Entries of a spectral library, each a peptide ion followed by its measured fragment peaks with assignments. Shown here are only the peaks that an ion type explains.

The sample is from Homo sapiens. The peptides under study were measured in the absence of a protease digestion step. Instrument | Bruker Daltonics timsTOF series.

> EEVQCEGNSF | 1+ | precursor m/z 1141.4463
(406.174 19) [y4-H2O]
(486.216 11) [b4]
(536.202 18) [y5-NH3]
(571.216 22) [b5-H2O]
(589.228 11) [b5]
(718.271 100) [b6]
(784.294 17) [y7]
(861.332 17) [a8]
(871.327 10) [b8-H2O]
(883.362 34) [y8]
(889.335 28) [b8]
(958.354 24) [b9-H2O]
(976.368 37) [b9]
Assignment confidence: confident

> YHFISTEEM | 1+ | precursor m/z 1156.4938
(301.126 19) [b2]
(448.192 100) [b3]
(533.278 10) [a4]
(561.277 78) [b4]
(630.298 28) [b5-H2O]
(648.306 45) [b5]
(731.340 26) [b6-H2O]
(749.360 22) [b6]
(856.365 12) [y7]
(860.389 11) [b7-H2O]
(878.398 67) [b7]
(979.434 14) [a8]
(993.428 8) [y8]
(1007.437 63) [b8]
(1138.485 46) [parent-H2O]
Assignment confidence: confident